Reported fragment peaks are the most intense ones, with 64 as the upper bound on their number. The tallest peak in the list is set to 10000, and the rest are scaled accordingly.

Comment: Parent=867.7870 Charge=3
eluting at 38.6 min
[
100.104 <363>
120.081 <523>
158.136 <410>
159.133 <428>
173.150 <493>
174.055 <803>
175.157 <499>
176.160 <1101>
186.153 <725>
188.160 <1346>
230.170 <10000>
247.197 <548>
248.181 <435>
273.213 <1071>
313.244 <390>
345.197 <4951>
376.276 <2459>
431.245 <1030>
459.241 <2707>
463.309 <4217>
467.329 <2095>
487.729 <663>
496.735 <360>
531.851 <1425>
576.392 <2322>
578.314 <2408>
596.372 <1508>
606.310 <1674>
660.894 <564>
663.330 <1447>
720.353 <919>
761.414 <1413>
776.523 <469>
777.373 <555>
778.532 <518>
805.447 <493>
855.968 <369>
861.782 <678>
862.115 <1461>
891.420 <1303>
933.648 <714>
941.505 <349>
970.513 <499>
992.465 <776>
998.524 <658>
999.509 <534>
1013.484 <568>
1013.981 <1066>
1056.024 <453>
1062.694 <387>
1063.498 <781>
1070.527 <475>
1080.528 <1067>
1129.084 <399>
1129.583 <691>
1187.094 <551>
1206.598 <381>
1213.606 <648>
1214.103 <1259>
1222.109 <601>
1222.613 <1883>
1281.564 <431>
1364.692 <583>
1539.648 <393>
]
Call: (+229.16)-DNFGGGNTAW(+31.99)EEEK(+229.16)LSK(+229.16) 0.90
Mods: a TMT 6/10/11-plex tag on the N-terminus, dioxidation on W10, a TMT 6/10/11-plex tag on K14 and a TMT 6/10/11-plex tag on K17
Precursor mass error: +2.5 ppm
Bond coverage: 16 of 16
Neutral mass: 2600.339 Da
Fragment matches:
[
100.104 <363> = ?
120.081 <523> = F immonium
158.136 <410> = ?
159.133 <428> = ?
173.150 <493> = ?
174.055 <803> = ?
175.157 <499> = ?
176.160 <1101> = ?
186.153 <725> = ?
188.160 <1346> = ?
230.170 <10000> = cleaved tag
247.197 <548> = ?
248.181 <435> = ?
273.213 <1071> = ?
313.244 <390> = ?
345.197 <4951> = b1
376.276 <2459> = y1
431.245 <1030> = a2
459.241 <2707> = b2
463.309 <4217> = y2
467.329 <2095> = y4 2+
487.729 <663> = ?
496.735 <360> = ?
531.851 <1425> = y5 2+
576.392 <2322> = y3
578.314 <2408> = a3
596.372 <1508> = y6 2+
606.310 <1674> = b3
660.894 <564> = y7 2+
663.330 <1447> = b4
720.353 <919> = b5
761.414 <1413> = y8-NH3 2+
776.523 <469> = ?
777.373 <555> = b6
778.532 <518> = ?
805.447 <493> = y9 2+
855.968 <369> = y10 2+
861.782 <678> = p-H2O 3+
862.115 <1461> = p-NH3 3+
891.420 <1303> = b7
933.648 <714> = y4
941.505 <349> = y12 2+
970.513 <499> = ?
992.465 <776> = b8
998.524 <658> = y14 2+
999.509 <534> = ?
1013.484 <568> = b14 2+
1013.981 <1066> = b14 2+ isotope
1056.024 <453> = ?
1062.694 <387> = y5
1063.498 <781> = b9
1070.527 <475> = ?
1080.528 <1067> = ?
1129.084 <399> = y16 2+
1129.583 <691> = y16 2+ isotope
1187.094 <551> = ?
1206.598 <381> = ?
1213.606 <648> = ?
1214.103 <1259> = ?
1222.109 <601> = ?
1222.613 <1883> = ?
1281.564 <431> = b10
1364.692 <583> = ?
1539.648 <393> = b12
]

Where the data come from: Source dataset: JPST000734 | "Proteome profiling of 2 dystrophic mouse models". The analysed material came from Mus musculus. Proteins were proteolysed with trypsin. How were the spectra acquired? On Q Exactive, using HCD.